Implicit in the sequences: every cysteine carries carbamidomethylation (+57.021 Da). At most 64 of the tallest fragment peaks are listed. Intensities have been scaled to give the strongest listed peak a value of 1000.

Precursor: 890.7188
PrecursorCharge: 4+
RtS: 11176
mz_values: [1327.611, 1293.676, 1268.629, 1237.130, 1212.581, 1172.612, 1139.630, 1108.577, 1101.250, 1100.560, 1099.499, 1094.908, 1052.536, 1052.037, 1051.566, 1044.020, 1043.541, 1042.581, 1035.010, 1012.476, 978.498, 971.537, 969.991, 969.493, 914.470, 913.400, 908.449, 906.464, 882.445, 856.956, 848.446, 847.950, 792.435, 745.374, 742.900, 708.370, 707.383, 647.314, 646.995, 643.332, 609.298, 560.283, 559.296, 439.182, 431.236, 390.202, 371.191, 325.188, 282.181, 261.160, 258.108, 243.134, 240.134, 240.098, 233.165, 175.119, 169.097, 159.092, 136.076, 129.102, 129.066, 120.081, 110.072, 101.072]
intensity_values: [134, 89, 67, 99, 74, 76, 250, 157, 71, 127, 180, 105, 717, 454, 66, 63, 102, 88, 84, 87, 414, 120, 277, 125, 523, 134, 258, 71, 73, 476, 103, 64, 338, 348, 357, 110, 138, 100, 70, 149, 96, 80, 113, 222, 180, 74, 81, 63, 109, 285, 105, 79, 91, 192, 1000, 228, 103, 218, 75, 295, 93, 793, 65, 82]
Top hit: FIEQEKAKLEQLFQDEVAKAQQLREEQQR
ID confidence: near certain
Other contenders: -
Calculated monoisotopic mass: 3558.8431 Da
Bonds covered: 17 of 28
Protein's organism: Homo sapiens
Measured neutral mass: 3558.846 Da
Order not shown by the fragments: F1-I2, Q4-K8, A20-E25
Peak assignments: 233.165: a2, 120.081: immonium F, 1052.536: y17(2+) iso1, 914.470: y15(2+), 856.956: y14(2+), 1052.037: y17(2+), 978.498: y16(2+), 742.900: y12(2+), 792.435: y13(2+), 261.160: b2, 969.991: y16-NH3(2+), 175.119: y1, 240.098: int EQ-H2O, 431.236: y3, 1108.577: y18(2+), 643.332: y10(2+), 707.383: y11(2+), 969.493: y16-H2O(2+), 258.108: int EQ, 848.446: y14-NH3(2+), 1237.130: y20(2+), 1293.676: y21(2+), 101.072: immonium Q, 371.191: int IEQ, 560.283: y4, 243.134: int IE, 1172.612: y19(2+), 390.202: b3, 1268.629: y10-NH3, 847.950: y14-H2O(2+)

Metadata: Derived from Homo sapiens. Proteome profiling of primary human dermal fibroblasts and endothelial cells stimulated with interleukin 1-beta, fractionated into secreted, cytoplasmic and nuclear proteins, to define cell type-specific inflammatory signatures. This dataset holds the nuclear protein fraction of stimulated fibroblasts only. Conditions of this sample: material: fibroblast cells; treatment: interleukin 1-beta; extract: nuclear protein fraction; method: data-dependent LC-MS/MS, Q Exactive, label-free. Protease used: trypsin. Acquired with HCD fragmentation.